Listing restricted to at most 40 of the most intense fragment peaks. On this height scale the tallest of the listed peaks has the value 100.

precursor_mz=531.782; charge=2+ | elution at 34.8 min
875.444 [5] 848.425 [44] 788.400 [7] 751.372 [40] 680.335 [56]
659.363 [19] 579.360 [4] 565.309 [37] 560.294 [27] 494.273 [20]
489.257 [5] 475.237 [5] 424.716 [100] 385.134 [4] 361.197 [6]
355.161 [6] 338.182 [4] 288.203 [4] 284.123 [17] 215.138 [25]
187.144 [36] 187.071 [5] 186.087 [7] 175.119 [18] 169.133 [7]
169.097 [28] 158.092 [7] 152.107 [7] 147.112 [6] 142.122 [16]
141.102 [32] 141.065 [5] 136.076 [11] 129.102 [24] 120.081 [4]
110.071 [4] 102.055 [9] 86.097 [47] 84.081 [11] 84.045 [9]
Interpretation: LTPADAGVYR
Match confidence: 99%
Also possible: none
Modified residues: none | Order not shown by the fragments: G7-V8
Labelled peaks: 86.097 Imm-L/I, 136.076 Imm-Y, 141.102 internal PA-CO, 158.092 y1-NH3, 169.097 internal PA, 175.119 y1, 187.071 internal AD, 187.144 a2, 215.138 b2, 284.123 internal PAD, 338.182 y2, 355.161 internal PADA, 424.716 y8²⁺, 475.237 y9²⁺, 494.273 y4, 565.309 y5, 680.335 y6, 751.372 y7, 848.425 y8
Looks chimeric with: ANSEVAQWR, 2+, precursor 530.76. Ions: 186.087 b2, 361.197 y2, 489.257 y3, 560.294 y4, 659.363 y5, 788.400 y6

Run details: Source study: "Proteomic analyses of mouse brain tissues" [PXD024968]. Taxonomy: Mus musculus. Protease used: trypsin. Setup: Q Exactive HF, HCD.